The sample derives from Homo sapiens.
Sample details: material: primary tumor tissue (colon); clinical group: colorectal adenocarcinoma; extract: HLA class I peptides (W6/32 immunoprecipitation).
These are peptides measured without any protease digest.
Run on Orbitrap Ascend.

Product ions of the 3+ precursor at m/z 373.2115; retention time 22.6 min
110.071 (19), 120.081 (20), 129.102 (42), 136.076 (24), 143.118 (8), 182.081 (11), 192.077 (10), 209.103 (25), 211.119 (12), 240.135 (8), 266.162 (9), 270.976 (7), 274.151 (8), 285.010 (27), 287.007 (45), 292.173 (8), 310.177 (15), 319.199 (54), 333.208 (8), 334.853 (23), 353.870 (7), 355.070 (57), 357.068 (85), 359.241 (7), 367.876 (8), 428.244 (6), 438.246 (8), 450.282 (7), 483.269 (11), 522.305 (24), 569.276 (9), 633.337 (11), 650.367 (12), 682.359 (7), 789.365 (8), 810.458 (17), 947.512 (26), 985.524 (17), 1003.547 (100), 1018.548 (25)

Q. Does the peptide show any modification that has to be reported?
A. No, none.

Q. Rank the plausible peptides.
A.
* VAHKIMQKY (confidence 99%)

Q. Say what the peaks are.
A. 182.081 y1 | 310.177 y2 | 569.276 y4 | 682.359 y5 | 810.458 y6 | 947.512 y7 | 1018.548 y8 | 143.118 a2 | 110.071 imm(H) | 136.076 imm(Y)

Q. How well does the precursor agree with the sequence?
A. The theoretical m/z is 373.2111, which gives an error of +1.1 ppm.